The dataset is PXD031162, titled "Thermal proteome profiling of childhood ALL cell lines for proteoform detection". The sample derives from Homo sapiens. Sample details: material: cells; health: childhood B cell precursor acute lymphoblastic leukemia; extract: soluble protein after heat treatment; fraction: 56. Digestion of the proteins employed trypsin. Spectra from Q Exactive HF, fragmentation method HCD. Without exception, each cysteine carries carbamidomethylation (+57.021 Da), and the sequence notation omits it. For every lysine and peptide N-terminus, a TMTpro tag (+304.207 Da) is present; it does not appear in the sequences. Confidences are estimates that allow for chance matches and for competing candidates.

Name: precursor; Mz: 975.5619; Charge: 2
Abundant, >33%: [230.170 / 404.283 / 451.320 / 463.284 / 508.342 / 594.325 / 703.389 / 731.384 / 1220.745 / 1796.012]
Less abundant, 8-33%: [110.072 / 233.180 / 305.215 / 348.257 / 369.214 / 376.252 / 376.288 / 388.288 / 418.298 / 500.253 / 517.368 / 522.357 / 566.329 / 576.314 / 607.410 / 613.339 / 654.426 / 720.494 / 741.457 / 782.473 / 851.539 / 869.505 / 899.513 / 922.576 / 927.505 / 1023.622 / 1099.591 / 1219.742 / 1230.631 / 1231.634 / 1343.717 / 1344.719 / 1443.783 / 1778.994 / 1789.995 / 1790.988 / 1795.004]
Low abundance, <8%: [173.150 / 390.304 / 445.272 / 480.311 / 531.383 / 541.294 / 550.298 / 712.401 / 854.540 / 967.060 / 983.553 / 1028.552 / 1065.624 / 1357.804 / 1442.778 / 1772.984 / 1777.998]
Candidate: ASMHPVTAMLVGK
Probability correct: 0.99
Mods: only the fixed ones
Formula: C74[13C]14H150N18[15N]4O22S2
Calculated monoisotopic mass: 1949.1088 Da
Error: +0.3 ppm
Cleavages seen: 11 of 12
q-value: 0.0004
Precursor neutral mass: 1949.109 Da
Residues whose order the peaks leave open: P5-V6
What each peak is:
y1: 451.320
y2: 508.342
y3: 607.410
y4: 720.494
y5: 851.539
y6: 922.576
y7: 1023.622
y9: 1219.742
b1: 376.252
b2: 463.284
b3: 594.325
b4: 731.384
b6: 927.505
b7: 1028.552
b8: 1099.591
b8++: 550.298
b9: 1230.631
b10: 1343.717
b11: 1442.778
b2-H2O: 445.272
b3-H2O: 576.314
b8-H2O++: 541.294
a1: 348.257
a3: 566.329
a4: 703.389
a6: 899.513
int PVTA: 369.214
int PVTAM: 500.253
int PVTAML: 613.339
immonium H: 110.072
whole tag: 305.215
y9 M+1: 1220.745
b10 M+1: 1344.719